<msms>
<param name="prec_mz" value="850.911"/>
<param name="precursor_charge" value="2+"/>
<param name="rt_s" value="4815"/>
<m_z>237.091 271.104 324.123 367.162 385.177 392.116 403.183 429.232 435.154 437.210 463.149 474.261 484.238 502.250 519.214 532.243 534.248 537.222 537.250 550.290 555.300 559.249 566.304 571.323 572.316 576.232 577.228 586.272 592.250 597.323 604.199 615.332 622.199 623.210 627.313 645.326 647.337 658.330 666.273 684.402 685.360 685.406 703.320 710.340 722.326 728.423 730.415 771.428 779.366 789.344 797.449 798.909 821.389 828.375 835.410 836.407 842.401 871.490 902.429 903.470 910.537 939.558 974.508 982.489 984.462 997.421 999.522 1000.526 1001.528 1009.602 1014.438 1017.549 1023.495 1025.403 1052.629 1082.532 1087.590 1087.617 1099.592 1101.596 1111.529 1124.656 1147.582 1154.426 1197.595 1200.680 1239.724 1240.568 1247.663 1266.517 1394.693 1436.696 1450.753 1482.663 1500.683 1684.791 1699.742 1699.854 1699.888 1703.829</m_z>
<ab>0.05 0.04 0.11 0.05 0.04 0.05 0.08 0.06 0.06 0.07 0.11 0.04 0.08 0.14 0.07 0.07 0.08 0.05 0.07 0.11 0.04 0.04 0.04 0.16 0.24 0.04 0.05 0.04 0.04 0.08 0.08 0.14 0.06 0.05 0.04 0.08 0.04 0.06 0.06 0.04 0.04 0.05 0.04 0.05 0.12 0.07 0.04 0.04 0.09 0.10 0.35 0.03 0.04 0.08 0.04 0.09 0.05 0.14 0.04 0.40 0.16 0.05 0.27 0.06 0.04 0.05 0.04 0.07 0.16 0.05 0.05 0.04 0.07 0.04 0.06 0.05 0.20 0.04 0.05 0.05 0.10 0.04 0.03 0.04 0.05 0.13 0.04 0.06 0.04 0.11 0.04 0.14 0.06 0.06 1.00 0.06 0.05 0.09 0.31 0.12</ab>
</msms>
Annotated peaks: {"537.250": "y4", "722.326": "y6", "835.410": "y7", "982.489": "y8", "1111.529": "y9", "1240.568": "y10", "1500.683": "y12", "658.330": "y6-CH4SO", "1436.696": "y12-CH4SO", "1482.663": "y12-H2O", "842.401": "precursor-NH3++"}
Potential peptides:
#1 SIPYEEFLGQGWM(ox)K	0.99
PTMs: oxidation on M13
Elemental formula: C79H113N17O23S
Matched intensity: 20%
From protein: Ras-specific guanine nucleotide-releasing factor 2 (RASGRF2, O14827)
Position in protein: 1020-1033
Order not shown by the fragments: S1-I2, P3-Y4, G9-Q10, G11-K14

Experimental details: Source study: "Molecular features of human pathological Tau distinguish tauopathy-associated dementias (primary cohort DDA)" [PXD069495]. Source organism: Homo sapiens. The sample: material: cerebral cortex; clinical group: chronic traumatic encephalopathy; extract: sarkosyl-insoluble fraction. Proteolytic enzyme: trypsin. Data acquired on timsTOF Pro.